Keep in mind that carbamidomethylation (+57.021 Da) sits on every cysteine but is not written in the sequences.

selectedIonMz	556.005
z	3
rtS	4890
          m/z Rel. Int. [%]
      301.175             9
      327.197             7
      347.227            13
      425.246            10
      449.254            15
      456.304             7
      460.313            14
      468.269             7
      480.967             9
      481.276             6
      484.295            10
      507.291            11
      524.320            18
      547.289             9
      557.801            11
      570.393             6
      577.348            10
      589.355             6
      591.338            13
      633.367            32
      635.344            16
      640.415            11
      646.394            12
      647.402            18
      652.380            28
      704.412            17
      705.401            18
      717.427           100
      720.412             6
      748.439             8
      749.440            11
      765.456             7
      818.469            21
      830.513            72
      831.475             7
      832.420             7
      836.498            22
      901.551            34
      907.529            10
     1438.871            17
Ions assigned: y3 (347.23), y4 (460.31), int(PAQLA) (481.28), int(LAWL) (484.30), b5-17 (507.29), b5 (524.32), b6-17 (635.34), y5 (646.39), b6 (652.38), y6 (717.43), b7-17 (748.44), b7 (765.46), y7 (830.51), b8 (836.50), y8 (901.55), y13 (1438.87)
Leading candidate: QVKPAQLALAWLLSK
Certainty: 0.65
Competing matches: QVKPAQLALAWILSK, 0.35
Leucine and isoleucine cannot be told apart here.
Neutral mass: 1664.993 Da

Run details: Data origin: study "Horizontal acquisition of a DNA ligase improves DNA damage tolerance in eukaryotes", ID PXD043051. The sample was obtained from Adineta vaga. The protease here was trypsin. Which instrument? timsTOF Pro.